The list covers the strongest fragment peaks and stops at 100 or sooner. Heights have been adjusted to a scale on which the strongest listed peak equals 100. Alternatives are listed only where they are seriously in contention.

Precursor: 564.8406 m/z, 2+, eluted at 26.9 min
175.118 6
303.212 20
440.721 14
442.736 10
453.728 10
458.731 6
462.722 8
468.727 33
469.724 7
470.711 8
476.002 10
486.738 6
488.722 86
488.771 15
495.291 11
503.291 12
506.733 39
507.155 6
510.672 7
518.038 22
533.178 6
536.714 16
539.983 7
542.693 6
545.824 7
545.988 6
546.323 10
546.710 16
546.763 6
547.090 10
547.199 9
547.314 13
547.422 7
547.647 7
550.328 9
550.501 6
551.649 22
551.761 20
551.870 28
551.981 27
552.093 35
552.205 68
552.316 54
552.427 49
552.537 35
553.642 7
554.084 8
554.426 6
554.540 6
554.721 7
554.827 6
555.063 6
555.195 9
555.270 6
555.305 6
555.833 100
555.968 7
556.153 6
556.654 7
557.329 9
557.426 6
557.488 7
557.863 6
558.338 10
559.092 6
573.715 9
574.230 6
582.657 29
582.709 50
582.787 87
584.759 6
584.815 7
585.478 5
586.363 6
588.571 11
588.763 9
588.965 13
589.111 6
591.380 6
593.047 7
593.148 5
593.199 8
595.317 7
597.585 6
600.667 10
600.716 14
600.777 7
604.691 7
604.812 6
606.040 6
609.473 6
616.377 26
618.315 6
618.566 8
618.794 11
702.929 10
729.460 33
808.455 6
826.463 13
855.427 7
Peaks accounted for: {"175.12": "y(1)", "303.21": "y(2)", "503.29": "y(4)", "616.38": "y(5)", "729.46": "y(6)", "826.46": "b(8)", "495.29": "b(5)-18", "808.46": "b(8)-18", "555.83": "precursor-18^2"}
Call: EAAKILAEKR
Confidence in the match: probable, 95%
Also possible: n/a
Precursor error: +0.3 ppm; Explained intensity: 15%; Backbone bonds with an ion: 5 of 9; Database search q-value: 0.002; Order not shown by the fragments: E1-K4, A7-E8

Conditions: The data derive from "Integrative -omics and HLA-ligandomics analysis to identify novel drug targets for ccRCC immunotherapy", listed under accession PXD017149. Species sampled: Homo sapiens. Sample conditions: material: tumor tissue; clinical group: clear cell renal cell carcinoma; extract: HLA class I peptides (W6/32 immunoprecipitation). Protease: none. Fragment spectra were generated by CID and measured on LTQ Orbitrap.